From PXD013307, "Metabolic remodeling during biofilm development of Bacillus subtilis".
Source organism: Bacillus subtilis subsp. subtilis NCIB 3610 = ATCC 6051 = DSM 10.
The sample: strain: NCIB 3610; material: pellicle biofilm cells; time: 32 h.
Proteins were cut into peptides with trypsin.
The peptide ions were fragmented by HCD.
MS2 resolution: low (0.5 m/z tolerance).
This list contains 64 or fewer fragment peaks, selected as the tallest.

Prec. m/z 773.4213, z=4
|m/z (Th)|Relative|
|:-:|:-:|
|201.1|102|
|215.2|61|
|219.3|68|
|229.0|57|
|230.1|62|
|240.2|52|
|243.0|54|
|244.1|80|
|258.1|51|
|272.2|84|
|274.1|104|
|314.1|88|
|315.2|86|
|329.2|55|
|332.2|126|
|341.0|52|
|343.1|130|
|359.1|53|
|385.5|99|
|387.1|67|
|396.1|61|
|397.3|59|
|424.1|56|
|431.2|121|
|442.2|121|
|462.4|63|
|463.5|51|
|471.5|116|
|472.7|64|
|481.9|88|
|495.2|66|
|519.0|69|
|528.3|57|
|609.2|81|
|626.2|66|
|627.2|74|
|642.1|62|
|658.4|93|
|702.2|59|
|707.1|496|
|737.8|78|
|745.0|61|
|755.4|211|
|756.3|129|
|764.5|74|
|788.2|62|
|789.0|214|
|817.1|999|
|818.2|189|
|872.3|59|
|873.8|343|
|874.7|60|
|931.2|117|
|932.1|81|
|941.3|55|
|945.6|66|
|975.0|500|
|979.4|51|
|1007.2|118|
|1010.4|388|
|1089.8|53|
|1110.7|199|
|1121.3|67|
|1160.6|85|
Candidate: TATSVNQAVSIASDIGYPVLVRPSYVLGGR [0.90]
Elemental formula: C137H224N38O43 | Share of listed intensity explained: 50% | Cleavages seen: 10 of 29 | Observed mass: 3089.656 Da | Residues the ladder does not order: T1-T3, S4-Q7, A8-I11, G16-Y17, L20-R30
Fragment ions:
m/z 609.2: y11++
m/z 658.4: y12++
m/z 707.1: y13++
m/z 817.1: y15++
m/z 873.8: y16++
m/z 931.2: y17++
m/z 975.0: y18++
m/z 1010.4: y19++
m/z 274.1: b3
m/z 702.2: b7
m/z 272.2: y3-NH3
m/z 343.1: b4-H2O
m/z 442.2: b5-H2O
m/z 755.4: b8-H2O
m/z 756.3: b8-H2O 13C